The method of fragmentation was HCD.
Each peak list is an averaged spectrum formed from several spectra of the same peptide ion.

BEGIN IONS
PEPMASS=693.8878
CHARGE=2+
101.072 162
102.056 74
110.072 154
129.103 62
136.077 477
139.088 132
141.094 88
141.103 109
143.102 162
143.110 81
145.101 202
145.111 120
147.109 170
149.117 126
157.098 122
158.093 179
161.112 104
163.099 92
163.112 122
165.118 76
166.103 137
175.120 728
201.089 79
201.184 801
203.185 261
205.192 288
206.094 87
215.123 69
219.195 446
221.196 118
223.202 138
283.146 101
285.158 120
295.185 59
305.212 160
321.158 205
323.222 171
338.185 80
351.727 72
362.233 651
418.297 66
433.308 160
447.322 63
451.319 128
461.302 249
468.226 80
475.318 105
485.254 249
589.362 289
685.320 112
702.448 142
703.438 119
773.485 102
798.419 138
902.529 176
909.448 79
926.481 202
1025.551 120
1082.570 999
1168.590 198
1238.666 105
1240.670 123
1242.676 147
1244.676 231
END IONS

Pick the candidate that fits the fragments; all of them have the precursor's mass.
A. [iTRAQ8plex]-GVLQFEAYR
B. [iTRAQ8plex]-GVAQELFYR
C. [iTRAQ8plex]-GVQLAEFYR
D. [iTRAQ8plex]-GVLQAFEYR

C - [iTRAQ8plex]-GVQLAEFYR. Matched b and y ion counts: 8 for A, 8 for B, 12 for C and 9 for D.

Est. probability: 99%
Peak labels:
175.120 y1
362.233 b1
136.077 imm. Y
589.362 b3
485.254 y3
461.302 b2
321.158 y2-NH3
926.481 y7
158.093 y1-NH3
902.529 b6
101.072 imm. Q
433.308 a2
305.212 cleaved tag
702.448 b4
798.419 y6
1025.551 y8
773.485 b5
468.226 y3-NH3
338.185 y2
909.448 y7-NH3
102.056 imm. E